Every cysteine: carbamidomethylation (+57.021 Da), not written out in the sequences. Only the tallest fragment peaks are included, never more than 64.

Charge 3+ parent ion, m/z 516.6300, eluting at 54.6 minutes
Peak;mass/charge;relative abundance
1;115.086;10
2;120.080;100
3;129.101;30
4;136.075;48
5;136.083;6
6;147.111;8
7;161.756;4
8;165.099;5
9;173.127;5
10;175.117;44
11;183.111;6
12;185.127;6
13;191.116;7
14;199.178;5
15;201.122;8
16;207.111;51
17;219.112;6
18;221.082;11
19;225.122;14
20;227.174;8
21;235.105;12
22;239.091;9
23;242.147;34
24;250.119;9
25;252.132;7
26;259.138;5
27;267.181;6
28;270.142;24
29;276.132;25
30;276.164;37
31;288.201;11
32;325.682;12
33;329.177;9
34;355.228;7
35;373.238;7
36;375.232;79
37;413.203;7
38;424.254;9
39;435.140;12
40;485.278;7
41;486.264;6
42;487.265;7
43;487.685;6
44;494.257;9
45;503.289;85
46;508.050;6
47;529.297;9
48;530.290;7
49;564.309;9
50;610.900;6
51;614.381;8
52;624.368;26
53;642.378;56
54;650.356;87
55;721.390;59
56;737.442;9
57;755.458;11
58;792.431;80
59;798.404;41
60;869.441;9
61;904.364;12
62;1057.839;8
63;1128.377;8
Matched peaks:
120.080	imm. F
173.127	internal LS-CO
175.117	y1
183.111	internal LS-H2O
185.127	internal IA
191.116	internal AF-CO
199.178	internal LI-CO
201.122	internal LS
219.112	internal AF
225.122	b2-NH3
227.174	internal LI
242.147	b2
259.138	y2-NH3
276.132	internal FQ
276.164	y2
325.682	y5 2+
329.177	internal QLS
355.228	b3
375.232	y3
424.254	b4-H2O
485.278	y4-H2O
486.264	y4-NH3
503.289	y4
529.297	b5
614.381	a6
624.368	b6-H2O
642.378	b6
650.356	y5
721.390	y6
737.442	b7-H2O
755.458	b7
792.431	y7
Putative IDs:
#1 IQLSSLIAAFQVTR with an M+1 precursor | 0.90
Chemical formula: C70H119N19O20
Monoisotopic mass: 1545.8879 Da
Cleavages seen: 11 of 13
Protein's organism: Homo sapiens
Observed mass: 1546.868 Da (M+1 peak)

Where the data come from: Sample organism: Homo sapiens. Digest: trypsin. The fragmentation method was HCD.